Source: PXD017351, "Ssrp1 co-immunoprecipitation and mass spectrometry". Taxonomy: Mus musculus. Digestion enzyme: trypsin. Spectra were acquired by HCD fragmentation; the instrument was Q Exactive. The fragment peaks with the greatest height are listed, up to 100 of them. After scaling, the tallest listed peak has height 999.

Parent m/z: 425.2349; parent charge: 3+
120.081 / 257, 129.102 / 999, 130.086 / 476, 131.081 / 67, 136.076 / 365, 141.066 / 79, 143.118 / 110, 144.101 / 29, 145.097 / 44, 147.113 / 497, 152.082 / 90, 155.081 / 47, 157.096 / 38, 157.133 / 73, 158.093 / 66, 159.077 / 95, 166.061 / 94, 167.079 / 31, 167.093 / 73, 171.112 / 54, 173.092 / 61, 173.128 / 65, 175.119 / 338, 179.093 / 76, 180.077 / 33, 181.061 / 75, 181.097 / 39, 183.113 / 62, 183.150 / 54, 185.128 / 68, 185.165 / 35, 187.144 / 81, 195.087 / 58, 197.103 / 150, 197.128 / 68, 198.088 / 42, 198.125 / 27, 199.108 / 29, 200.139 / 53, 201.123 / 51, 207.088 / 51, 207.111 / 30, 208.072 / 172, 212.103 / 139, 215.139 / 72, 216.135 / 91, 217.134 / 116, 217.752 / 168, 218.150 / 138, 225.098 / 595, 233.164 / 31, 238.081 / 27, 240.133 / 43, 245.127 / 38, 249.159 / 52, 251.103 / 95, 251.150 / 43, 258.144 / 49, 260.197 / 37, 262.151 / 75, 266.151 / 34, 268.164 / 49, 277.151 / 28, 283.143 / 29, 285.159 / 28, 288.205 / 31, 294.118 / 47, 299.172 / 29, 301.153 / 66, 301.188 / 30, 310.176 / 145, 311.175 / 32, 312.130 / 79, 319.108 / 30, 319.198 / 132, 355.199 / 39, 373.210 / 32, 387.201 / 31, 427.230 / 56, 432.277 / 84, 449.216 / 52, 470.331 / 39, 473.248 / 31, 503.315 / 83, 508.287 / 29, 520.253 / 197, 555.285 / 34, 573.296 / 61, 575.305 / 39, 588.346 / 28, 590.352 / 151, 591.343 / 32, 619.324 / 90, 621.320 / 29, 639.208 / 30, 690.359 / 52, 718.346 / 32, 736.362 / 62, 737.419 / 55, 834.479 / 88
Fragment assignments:
129.102	y1-H2O
225.098	b2
147.113	y1
130.086	y1-NH3
120.081	immonium F
520.253	b5-NH3
590.352	y6
197.103	a2
212.103	b4-NH3++
218.150	y2
319.198	y3
834.479	y8
432.277	y4
503.315	y5
312.130	b3
737.419	y7
200.139	y2-H2O
207.088	b2-H2O
201.123	y2-NH3
294.118	b3-H2O
555.285	b11-H2O++
373.210	int. SALT
301.188	y3-H2O
Proposed sequence: SHSKPFSALTAK
Probability correct: 99%
PTMs: none | Chemical formula: C57H92N16O17 | Calculated mass: 1272.6826 Da | Precursor mass error: +0.2 ppm | Share of listed intensity explained: 47% | Bond coverage: 10 of 11 | Taxon: Mus musculus | Measured neutral mass: 1272.683 Da